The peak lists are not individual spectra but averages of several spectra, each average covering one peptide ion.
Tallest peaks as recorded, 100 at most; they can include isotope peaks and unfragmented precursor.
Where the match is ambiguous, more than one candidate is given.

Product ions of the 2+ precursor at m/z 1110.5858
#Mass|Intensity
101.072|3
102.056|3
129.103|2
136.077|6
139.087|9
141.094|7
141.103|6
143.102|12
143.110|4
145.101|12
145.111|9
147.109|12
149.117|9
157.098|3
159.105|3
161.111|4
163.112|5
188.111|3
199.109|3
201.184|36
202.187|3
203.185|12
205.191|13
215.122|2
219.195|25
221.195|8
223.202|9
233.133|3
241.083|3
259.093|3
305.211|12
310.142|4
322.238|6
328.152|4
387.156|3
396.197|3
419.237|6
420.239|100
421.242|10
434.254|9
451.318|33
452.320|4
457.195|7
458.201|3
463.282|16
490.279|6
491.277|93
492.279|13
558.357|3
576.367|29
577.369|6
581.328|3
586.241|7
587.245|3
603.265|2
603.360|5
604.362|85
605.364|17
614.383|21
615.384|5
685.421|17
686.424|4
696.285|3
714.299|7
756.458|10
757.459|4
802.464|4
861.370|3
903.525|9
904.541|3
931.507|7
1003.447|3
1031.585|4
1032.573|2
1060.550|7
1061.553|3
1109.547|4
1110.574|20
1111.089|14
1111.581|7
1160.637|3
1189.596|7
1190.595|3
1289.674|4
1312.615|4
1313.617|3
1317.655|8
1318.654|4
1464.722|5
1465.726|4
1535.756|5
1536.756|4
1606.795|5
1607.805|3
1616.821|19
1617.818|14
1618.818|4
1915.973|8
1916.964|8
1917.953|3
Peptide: [iTRAQ8plex]-DALPTEEEQFAAYK[iTRAQ8plex], probability 99%
Formula: C86[13C]14H154N22[15N]2O32; Calculated mass: 2219.1571 Da; Intensity explained: 67%; Taxon: Escherichia coli
Fragment annotation: 451.32: y1, 614.38: y2, 685.42: y3, 756.46: y4, 903.53: y5, 1031.59: y6, 1160.64: y7, 1289.67: y8, 1616.82: y11, 420.24: b1, 491.28: b2, 604.36: b3, 802.46: b5, 931.51: b6, 1060.55: b7, 1189.60: b8, 1317.66: b9, 1464.72: b10, 1535.76: b11, 1606.80: b12, 463.28: a2, 576.37: a3, 199.11: int PT, 241.08: int EE-H2O, 259.09: int EE, 310.14: int PTE-H2O, 328.15: int PTE, 387.16: int EEQ, 457.20: int PTEE, 586.24: int PTEEE, 714.30: int PTEEEQ, 101.07: Q immonium, 102.06: E immonium, 136.08: Y immonium, 305.21: tag ion, 421.24: b1 13C, 452.32: y1 13C, 458.20: int PTEE 13C, 492.28: b2 13C, 577.37: a3 13C, 587.25: int PTEEE 13C, 605.36: b3 13C, 615.38: y2 13C, 686.42: y3 13C, 757.46: y4 13C, 904.54: y5 13C, 1032.57: y6 13C, 1061.55: b7 13C, 1190.60: b8 13C, 1318.65: b9 13C, 1465.73: b10 13C, 1536.76: b11 13C, 1607.81: b12 13C, 1617.82: y11 13C, 1618.82: y11 13C2

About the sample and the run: Source organism: Escherichia coli. Acquired with HCD fragmentation.